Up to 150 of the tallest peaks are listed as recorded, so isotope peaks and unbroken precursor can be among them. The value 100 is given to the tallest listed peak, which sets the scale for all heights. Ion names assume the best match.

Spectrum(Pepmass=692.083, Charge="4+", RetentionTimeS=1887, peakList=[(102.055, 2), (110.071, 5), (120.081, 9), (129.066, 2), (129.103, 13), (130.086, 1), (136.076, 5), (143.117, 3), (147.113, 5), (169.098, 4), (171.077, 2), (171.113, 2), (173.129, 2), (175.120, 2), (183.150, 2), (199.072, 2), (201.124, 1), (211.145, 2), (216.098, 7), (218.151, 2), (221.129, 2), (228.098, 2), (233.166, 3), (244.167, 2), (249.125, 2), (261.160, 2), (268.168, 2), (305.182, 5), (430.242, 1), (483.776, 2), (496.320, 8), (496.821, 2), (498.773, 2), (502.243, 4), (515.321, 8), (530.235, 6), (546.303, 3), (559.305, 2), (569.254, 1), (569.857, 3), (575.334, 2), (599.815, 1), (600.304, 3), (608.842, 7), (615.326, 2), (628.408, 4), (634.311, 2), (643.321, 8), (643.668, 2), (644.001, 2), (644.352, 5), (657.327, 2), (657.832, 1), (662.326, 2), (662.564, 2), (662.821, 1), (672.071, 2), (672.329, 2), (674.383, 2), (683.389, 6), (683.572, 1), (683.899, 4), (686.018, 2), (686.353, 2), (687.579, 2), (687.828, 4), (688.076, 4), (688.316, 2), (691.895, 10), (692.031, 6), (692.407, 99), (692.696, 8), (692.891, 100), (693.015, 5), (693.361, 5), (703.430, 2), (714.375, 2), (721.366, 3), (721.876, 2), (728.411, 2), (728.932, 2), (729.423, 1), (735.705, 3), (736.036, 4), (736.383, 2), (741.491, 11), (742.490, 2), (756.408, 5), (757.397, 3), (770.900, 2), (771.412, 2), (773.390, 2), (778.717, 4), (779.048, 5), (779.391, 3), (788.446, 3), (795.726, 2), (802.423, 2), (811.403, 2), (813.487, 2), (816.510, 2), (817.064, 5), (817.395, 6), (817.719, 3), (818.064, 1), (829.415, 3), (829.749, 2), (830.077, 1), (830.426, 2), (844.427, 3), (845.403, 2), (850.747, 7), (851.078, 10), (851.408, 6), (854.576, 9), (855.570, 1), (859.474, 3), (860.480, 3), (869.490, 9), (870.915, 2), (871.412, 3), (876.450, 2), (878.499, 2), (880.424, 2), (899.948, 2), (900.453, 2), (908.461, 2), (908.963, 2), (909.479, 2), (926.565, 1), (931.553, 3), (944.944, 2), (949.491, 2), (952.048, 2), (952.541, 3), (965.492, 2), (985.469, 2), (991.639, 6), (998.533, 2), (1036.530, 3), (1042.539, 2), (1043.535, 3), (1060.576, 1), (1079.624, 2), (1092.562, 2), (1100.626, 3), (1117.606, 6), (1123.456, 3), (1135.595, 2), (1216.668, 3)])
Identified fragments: 175.120 (y_1 +R); 546.303 (y_6); 788.446 (y_9 +GGK); 859.474 (y_10 +A); 430.242 (y_10++); 498.773 (y_11++ +H); 599.815 (y_13++ +AM); 657.327 (y_14++ +D); 721.366 (y_15++ +K); 770.900 (y_16++ +V); 844.427 (y_17++ +M[Oxidation]); 908.461 (y_18++ +Q); 643.668 (y_19+++ +L); 735.705 (y_21+++ +EF); 778.717 (y_22+++ +E); 817.064 (y_23+++ +D); 850.747 (y_24+++ +T); 216.098 (b_2 +TN); 845.403 (b_24+++); 771.412 (y_9-NH3); 876.450 (y_18-CH4SO++); 899.948 (y_18-NH3++); 199.072 (b_2-NH3); 687.579 (prec-H2O++++); 687.828 (prec-NH3++++); 102.055 (imm. E); 110.071 (imm. H); 120.081 (imm. F); 644.001 (y_19+++ M+1); 657.832 (y_14++ M+1); 688.076 (prec-NH3++++ M+1); 736.036 (y_21+++ M+1); 779.048 (y_22+++ M+1); 817.395 (y_23+++ M+1); 851.078 (y_24+++ M+1); 851.408 (y_24+++ M+2); 860.480 (y_10 M+1); 900.453 (y_18-NH3++ M+1); 908.963 (y_18++ M+1)
Top candidate: TNTDEEFLQM[Oxidation]VKDAMHAGGKGVASGR (0.98)
Calculated mass: 2764.2909 Da
Bonds covered: 17 of 25
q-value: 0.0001
Source protein: 2-amino-3,7-dideoxy-D-threo-hept-6-ulosonate synthase (aroA', Q6LZE3)
Position in protein: 213-238

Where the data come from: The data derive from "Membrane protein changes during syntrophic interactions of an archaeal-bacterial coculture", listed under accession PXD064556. The study's record names Nitratidesulfovibrio vulgaris str. Hildenborough and Methanococcus maripaludis S2. Experimental condition: treatment: monoculture; material: whole cells; medium: CCMA medium, anaerobic, 37 °C; time: stationary phase. Proteins were subjected to digestion with trypsin. Acquisition: HCD on Orbitrap Exploris 480.